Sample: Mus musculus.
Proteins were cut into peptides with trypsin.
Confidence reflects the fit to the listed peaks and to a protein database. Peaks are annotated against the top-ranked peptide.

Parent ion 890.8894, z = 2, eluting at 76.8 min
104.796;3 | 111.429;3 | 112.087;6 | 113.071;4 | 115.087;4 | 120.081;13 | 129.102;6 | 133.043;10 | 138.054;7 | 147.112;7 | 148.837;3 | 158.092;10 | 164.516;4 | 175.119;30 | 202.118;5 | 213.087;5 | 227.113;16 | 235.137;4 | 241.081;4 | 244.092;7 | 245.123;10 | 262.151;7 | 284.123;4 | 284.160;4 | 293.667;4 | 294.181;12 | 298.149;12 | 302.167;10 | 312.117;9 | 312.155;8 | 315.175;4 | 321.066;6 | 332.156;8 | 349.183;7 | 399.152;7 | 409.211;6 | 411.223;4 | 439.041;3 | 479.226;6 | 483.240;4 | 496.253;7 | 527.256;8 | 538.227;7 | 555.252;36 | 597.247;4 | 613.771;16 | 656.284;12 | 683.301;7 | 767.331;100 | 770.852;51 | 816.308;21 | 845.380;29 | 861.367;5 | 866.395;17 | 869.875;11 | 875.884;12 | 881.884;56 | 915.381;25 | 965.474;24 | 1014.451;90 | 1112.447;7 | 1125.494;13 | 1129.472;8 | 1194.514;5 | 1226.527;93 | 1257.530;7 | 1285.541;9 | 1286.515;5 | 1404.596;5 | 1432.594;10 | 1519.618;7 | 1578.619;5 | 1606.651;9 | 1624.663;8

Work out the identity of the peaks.
- 112.087: Imm-R-NH3
- 120.081: Imm-F
- 133.043: Imm-C(cam)
- 158.092: y1-NH3
- 175.119: y1
- 213.087: a2
- 241.081: b2
- 245.123: y2-NH3
- 262.151: y2
- 284.123: a3
- 312.117: b3
- 312.155: int. PDV
- 315.175: int. ASR
- 321.066: int. C[+57.0215]C[+57.0215]
- 332.156: y3-NH3
- 349.183: y3
- 399.152: b4
- 411.223: int. PDVV
- 479.226: y4-NH3
- 483.240: b9++
- 496.253: y4
- 527.256: a5
- 538.227: b5-NH3
- 555.252: b5
- 613.771: y10++
- 656.284: y5
- 683.301: y11-NH3++
- 767.331: b7
- 770.852: y13++
- 816.308: y6
- 866.395: b8
- 881.884: p-H2O++
- 915.381: y7
- 965.474: b9
- 1014.451: y8
- 1112.447: y9-NH3
- 1125.494: b10
- 1129.472: y9
- 1226.527: y10
- 1257.530: a11
- 1285.541: b11
- 1404.596: a12
- 1432.594: b12
- 1519.618: b13
- 1606.651: b14

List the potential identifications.
1. [-17.0265]-QEASRPDVVC[+57.0215]C[+57.0215]FSSR [0.99]